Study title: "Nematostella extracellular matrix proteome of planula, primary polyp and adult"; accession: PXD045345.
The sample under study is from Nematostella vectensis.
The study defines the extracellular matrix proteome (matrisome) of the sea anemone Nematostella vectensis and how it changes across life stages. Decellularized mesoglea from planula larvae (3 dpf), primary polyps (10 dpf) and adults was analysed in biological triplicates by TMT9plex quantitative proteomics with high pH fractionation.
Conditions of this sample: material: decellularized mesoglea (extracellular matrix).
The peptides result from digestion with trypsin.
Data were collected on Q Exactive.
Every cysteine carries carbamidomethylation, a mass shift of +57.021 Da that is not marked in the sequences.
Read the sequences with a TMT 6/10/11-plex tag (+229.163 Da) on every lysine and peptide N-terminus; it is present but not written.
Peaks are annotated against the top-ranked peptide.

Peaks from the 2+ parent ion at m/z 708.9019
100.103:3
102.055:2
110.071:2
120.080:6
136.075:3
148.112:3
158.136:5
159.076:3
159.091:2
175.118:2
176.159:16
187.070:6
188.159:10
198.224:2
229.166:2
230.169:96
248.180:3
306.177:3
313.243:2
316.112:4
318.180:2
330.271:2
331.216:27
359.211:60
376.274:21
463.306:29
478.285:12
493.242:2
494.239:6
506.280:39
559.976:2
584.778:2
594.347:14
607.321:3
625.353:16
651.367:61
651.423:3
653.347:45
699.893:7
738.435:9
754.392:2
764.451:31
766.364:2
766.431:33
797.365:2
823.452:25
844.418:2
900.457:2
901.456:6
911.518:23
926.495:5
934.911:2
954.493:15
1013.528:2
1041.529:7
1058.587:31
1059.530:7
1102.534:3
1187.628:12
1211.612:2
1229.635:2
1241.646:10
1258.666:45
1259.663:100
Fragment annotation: 376.27: y1 +K, 463.31: y2 +S, 594.35: y3 +M, 651.37: y4 +G, 764.45: y5 +L, 911.52: y6 +F, 1058.59: y7 +F, 359.21: b1 +E, 506.28: b2 +F, 653.35: b3 +F, 766.43: b4 +L, 823.45: b5 +G, 954.49: b6 +M, 1041.53: b7 +S, 331.22: a1, 478.29: a2, 625.35: a3, 738.44: a4, 926.50: a6, 1013.53: a7, 699.89: parent-H2O^2, 318.18: int. FLG, 102.06: Imm-E, 120.08: Imm-F, 230.17: whole tag
ID: EFFLGMSK
Probability: 99%
Other possibilities: none close
PTMs: only the fixed ones; Calculated monoisotopic mass: 1415.7889 Da; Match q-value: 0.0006; Species: Nematostella vectensis; Order not shown by the fragments: none